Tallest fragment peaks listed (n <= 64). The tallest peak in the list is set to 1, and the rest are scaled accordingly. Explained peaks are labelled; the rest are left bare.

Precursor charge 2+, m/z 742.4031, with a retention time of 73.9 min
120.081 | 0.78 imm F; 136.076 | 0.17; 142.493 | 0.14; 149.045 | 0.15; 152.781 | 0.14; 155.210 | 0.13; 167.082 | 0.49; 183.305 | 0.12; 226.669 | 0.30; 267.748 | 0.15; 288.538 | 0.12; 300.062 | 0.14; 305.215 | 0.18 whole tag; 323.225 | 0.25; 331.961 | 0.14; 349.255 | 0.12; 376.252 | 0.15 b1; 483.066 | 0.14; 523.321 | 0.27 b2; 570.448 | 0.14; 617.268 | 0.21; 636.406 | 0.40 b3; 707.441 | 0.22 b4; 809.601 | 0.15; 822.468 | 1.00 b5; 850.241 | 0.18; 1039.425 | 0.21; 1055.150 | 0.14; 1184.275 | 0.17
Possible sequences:
1. [+304.2071]-AFLADPSAFVAA: more likely than not
Observed mass: 1482.792 Da

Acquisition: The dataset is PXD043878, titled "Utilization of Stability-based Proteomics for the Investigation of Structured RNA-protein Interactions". The sample derives from Homo sapiens. Sample conditions: strain: LNCaP; material: nuclear lysate. The proteins underwent trypsin digestion. The instrument was Orbitrap Exploris 480, and the fragmentation method was HCD.